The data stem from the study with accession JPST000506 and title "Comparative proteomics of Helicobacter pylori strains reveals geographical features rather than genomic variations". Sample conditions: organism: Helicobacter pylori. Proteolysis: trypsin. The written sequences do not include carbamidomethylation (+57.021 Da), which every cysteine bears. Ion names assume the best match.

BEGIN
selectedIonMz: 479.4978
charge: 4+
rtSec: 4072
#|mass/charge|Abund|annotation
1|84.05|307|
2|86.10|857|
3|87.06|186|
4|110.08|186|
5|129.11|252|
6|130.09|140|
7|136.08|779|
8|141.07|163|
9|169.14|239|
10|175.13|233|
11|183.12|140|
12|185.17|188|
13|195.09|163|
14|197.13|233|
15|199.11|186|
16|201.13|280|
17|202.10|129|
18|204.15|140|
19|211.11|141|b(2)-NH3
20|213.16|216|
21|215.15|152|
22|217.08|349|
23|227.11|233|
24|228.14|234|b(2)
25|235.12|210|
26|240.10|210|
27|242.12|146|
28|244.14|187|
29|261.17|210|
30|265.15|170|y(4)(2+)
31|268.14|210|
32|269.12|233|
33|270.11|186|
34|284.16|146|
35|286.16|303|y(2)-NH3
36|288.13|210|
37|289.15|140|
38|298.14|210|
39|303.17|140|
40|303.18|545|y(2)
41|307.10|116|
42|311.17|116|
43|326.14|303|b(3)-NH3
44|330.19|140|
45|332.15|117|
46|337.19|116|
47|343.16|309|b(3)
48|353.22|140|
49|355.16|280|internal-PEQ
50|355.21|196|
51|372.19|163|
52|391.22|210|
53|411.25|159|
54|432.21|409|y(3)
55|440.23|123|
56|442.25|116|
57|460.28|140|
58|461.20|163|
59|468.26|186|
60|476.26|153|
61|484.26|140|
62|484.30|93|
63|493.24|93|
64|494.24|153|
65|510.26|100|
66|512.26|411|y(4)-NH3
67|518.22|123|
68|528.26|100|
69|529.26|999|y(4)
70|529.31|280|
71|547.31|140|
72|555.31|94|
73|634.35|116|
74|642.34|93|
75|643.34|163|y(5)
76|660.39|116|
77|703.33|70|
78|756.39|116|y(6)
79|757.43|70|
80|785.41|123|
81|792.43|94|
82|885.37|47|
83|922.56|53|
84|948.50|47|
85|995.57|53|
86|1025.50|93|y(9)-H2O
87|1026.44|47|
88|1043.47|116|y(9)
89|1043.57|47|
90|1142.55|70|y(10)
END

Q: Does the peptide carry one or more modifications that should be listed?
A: Negative.

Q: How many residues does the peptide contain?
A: Residue count: 17.

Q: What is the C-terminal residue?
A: R = arginine.

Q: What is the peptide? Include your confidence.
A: LNDLGYPVGTELNPEQR 99%

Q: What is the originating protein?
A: DNA-directed RNA polymerase subunit alpha (rpoA, A0AB36S1A3, Helicobacter pylori), residues 311 to 327.

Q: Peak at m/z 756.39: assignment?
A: Identity of m/z 756.39: y(6) - the last 6 residues (LNPEQR), charge 1+.

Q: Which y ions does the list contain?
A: y2, y3, y4, y5, y6, y9 and y10.

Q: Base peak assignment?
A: The peak at m/z 529.26 belongs to y(4), i.e. the last 4 residues (PEQR), charge 1+.